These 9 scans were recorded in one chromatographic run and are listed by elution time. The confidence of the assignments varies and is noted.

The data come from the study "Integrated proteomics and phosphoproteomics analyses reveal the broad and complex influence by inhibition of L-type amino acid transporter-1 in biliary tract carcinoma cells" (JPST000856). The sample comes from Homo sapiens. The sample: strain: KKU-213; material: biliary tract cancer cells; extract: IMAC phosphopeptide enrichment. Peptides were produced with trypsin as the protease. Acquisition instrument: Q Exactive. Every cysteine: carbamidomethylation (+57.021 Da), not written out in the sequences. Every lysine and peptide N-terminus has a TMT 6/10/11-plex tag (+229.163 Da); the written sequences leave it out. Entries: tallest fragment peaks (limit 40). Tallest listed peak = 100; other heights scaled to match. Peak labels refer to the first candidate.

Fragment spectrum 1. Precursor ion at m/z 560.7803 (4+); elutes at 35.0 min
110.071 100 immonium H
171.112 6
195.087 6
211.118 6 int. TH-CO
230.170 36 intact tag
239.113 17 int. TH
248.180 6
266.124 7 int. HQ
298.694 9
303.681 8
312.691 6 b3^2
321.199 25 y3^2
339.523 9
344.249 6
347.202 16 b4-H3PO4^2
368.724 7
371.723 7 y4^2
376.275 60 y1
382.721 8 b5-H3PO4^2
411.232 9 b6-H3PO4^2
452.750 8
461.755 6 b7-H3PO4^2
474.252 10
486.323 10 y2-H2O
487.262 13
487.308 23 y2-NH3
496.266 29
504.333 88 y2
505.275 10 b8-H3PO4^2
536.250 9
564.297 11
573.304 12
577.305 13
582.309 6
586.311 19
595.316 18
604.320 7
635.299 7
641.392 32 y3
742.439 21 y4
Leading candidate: RTHS[Phospho]AGTSPT[Phospho]ITHQK
Estimated confidence: 0.30
Alternative assignments: RTHS[Phospho]AGTS[Phospho]PTITHQK, probability 0.30; RT[Phospho]HSAGTSPT[Phospho]ITHQK, probability 0.15; RT[Phospho]HSAGTS[Phospho]PTITHQK, probability 0.15
Too few site-determining ions to place the modification firmly.

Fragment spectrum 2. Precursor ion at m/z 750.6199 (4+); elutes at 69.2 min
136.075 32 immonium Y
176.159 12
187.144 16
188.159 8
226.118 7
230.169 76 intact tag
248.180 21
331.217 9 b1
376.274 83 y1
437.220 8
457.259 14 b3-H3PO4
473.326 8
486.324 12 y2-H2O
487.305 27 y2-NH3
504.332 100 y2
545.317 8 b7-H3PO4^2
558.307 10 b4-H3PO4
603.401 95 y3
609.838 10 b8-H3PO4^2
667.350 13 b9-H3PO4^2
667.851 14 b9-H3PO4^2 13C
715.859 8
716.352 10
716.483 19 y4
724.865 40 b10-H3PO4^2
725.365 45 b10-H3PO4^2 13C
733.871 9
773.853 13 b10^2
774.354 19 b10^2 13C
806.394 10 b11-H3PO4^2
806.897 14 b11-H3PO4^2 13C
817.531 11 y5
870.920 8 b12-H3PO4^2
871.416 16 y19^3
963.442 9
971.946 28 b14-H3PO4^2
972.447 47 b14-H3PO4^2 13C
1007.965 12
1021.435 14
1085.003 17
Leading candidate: TGS[Phospho]TSSKEDDYESDAATIVQK
Estimated confidence: 0.75
Alternative assignments: TGSTS[Phospho]SKEDDYESDAATIVQK, probability 0.10; TGST[Phospho]SSKEDDYESDAATIVQK, probability 0.10
Too few site-determining ions to place the modification firmly.

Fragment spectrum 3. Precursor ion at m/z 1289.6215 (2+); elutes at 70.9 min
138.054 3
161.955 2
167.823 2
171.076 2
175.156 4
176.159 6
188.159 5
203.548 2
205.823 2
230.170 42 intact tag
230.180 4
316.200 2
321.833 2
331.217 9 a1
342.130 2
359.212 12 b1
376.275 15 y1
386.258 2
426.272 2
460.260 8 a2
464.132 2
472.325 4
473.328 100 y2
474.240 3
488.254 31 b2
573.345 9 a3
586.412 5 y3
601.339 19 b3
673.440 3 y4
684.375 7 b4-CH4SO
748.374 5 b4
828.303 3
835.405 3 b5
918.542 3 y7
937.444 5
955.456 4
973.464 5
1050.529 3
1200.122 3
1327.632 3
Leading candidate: EELM[Oxidation]SS[Phospho]DLEETAGSTSIPK
Estimated confidence: 0.60
Alternative assignments: EELM[Oxidation]SSDLEET[Phospho]AGSTSIPK, probability 0.30
Too few site-determining ions to place the modification firmly.

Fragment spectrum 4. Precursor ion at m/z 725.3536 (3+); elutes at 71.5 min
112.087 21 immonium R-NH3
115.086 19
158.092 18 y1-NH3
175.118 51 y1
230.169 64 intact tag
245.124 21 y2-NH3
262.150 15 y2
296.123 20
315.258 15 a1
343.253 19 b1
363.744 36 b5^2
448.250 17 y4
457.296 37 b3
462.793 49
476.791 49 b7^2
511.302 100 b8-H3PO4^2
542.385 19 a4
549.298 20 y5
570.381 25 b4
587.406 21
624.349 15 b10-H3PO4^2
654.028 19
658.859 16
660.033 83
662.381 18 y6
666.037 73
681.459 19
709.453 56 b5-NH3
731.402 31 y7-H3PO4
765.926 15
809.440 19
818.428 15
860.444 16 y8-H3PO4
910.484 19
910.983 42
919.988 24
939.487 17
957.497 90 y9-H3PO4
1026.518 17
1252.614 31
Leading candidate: LGGLRPES[Phospho]PES[Phospho]LTSVSR
Estimated confidence: 0.99
Bond coverage: 10 of 16
Stretches of unproven order: P6-E7, S8-S11, S14-V15

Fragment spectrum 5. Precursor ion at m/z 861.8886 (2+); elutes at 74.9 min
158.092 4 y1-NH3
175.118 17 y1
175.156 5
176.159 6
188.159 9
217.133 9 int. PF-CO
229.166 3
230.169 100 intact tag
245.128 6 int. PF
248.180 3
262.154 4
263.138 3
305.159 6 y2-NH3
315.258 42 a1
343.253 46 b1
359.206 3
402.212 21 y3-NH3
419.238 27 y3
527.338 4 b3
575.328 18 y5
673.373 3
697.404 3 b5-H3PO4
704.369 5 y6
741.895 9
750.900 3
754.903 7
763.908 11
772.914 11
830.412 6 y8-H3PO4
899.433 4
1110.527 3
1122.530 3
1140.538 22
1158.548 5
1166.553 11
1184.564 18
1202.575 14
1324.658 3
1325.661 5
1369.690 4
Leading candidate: LPSTS[Phospho]GS[Phospho]EGVPFR
Estimated confidence: 0.60
Alternative assignments: LPST[Phospho]SGS[Phospho]EGVPFR, probability 0.35
Too few site-determining ions to place the modification firmly.

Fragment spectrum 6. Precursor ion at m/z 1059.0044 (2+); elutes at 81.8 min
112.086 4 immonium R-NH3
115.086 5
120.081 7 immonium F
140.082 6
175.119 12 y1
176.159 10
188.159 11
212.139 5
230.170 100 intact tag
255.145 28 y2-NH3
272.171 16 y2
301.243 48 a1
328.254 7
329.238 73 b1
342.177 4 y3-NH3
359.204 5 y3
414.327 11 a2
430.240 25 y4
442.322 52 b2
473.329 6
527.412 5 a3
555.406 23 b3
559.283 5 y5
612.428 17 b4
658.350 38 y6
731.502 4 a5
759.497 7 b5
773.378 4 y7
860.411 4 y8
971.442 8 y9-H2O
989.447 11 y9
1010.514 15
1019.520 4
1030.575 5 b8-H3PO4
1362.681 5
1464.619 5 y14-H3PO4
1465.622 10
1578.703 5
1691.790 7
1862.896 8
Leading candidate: VLLGFS[Phospho]SDESDVEASPR
Estimated confidence: 0.55
Alternative assignments: VLLGFSS[Phospho]DESDVEASPR, probability 0.45
Too few site-determining ions to place the modification firmly.

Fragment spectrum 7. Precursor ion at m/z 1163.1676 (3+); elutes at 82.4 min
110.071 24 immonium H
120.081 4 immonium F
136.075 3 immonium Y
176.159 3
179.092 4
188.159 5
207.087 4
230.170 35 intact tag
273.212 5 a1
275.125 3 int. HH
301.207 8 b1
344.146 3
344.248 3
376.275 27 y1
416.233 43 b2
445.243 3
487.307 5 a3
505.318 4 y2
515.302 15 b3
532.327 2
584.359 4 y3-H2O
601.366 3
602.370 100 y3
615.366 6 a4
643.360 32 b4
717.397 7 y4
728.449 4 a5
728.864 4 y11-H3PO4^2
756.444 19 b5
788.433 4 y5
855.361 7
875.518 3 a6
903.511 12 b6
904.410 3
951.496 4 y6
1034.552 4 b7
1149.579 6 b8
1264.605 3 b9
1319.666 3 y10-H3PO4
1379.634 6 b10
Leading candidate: ADVQLFMDDDS[Phospho]YSHHS[Phospho]GLEYADPEK
Estimated confidence: 0.35
Alternative assignments: ADVQLFMDDDSY[Phospho]SHHS[Phospho]GLEYADPEK, probability 0.35; ADVQLFMDDDSYS[Phospho]HHS[Phospho]GLEYADPEK, probability 0.30
Too few site-determining ions to place the modification firmly.

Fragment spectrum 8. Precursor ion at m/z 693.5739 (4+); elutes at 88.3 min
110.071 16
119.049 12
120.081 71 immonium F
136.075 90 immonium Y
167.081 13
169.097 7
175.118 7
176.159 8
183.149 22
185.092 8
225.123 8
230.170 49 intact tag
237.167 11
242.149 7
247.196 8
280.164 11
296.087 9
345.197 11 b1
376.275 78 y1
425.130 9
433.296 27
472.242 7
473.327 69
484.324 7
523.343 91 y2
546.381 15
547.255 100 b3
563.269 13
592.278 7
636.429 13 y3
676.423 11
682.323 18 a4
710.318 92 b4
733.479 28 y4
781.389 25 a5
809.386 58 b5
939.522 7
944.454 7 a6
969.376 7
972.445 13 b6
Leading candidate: DSDYVYPS[Phospho]LESDEDNPIFK
Estimated confidence: 0.60
Alternative assignments: DSDYVYPSLES[Phospho]DEDNPIFK, probability 0.35
Too few site-determining ions to place the modification firmly.

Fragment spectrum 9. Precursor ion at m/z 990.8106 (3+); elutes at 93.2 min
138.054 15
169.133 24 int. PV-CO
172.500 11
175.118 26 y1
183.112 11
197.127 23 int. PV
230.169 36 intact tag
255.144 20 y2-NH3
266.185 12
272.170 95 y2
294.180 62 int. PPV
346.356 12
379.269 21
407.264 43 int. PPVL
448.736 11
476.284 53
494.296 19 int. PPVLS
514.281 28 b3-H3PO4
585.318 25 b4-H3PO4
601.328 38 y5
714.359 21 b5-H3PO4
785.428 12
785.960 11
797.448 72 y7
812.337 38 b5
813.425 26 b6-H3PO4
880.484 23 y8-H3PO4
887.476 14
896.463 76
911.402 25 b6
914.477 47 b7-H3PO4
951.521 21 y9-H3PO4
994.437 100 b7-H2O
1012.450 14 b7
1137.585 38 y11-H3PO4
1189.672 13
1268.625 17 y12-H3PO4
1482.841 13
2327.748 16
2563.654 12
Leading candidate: TNS[Phospho]AEVTPPVLSVMGEAT[Phospho]PVSIEPR
Estimated confidence: 0.80
Alternative assignments: T[Phospho]NSAEVTPPVLSVMGEAT[Phospho]PVSIEPR, probability 0.15
Too few site-determining ions to place the modification firmly.